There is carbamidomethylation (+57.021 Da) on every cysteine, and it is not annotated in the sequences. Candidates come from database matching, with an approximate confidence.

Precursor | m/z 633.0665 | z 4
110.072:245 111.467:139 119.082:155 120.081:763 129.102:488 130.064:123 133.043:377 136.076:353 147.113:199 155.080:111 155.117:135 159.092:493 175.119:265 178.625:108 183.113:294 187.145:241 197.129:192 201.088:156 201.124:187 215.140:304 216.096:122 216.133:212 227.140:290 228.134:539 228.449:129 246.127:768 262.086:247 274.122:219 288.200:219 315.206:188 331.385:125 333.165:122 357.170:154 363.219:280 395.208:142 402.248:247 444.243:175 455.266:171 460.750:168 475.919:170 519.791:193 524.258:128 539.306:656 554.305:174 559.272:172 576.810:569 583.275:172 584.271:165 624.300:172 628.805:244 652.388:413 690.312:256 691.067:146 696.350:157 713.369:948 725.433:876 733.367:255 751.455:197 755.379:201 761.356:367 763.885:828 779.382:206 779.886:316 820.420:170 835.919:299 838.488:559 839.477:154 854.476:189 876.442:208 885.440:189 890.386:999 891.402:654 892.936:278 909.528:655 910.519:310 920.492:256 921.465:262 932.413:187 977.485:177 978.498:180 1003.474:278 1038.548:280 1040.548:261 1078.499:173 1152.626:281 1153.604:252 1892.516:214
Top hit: SKVEDMAELTCLNEASVLHNLR - secure
Molecular formula: C105H177N31O37S2; Calculated monoisotopic mass: 2528.2363 Da; Error: +0.2 ppm; Matched intensity: 53%; Bonds covered: 19 of 21; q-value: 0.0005; Observed mass: 2528.237 Da; Order not fixed by the main ion series: S1-K2, C11-L12
Fragment matches: 175.119 -> y1+; 288.200 -> y2+; 402.248 -> y3+; 539.306 -> y4+; 652.388 -> y5+; 751.455 -> y6+; 838.488 -> y7+; 909.528 -> y8+; 455.266 -> y8++; 519.791 -> y9++; 1152.626 -> y10+; 576.810 -> y10++; 713.369 -> y12++; 475.919 -> y12+++; 763.885 -> y13++; 820.420 -> y14++; 216.133 -> b2+; 315.206 -> b3+; 444.243 -> b4+; 559.272 -> b5+; 690.312 -> b6+; 761.356 -> b7+; 890.386 -> b8+; 1003.474 -> b9+; 755.379 -> y13-NH3++; 876.442 -> y15-NH3++; 977.485 -> y17-NH3++; 628.805 -> prec-NH3++++; 187.145 -> int. LT-CO; 197.129 -> int. LT-H2O; 201.088 -> int. AE; 215.140 -> int. LT; 228.134 -> int. LN; 246.127 -> int. CL-CO; 262.086 -> int. TC; 274.122 -> int. CL; 110.072 -> imm H; 133.043 -> imm C(cam)

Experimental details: The specimen is from Rattus norvegicus. Experimental condition: material: decellularized polycaprolactone fiber reinforced biotube. Enzyme used for proteolysis: trypsin. Mass spectrometer Orbitrap Fusion, fragmentation HCD.